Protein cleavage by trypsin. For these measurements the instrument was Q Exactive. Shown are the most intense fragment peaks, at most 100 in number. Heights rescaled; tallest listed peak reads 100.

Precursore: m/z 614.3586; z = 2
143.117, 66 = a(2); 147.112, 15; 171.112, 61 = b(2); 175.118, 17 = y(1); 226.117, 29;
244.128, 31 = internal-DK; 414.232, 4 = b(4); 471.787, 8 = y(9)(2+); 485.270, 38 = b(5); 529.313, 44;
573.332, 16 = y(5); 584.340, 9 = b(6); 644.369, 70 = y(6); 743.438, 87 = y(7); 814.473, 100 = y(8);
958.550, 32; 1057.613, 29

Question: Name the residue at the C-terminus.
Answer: R (arginine).

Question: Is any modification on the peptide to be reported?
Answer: Negative.

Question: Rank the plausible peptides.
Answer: GIDKAVAAVVER (99%)

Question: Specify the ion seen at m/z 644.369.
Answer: The signal at m/z 644.369 corresponds to y(6), namely the last 6 residues (AAVVER), charge 1+.

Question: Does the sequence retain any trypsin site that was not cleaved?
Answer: 1 altogether: after K4.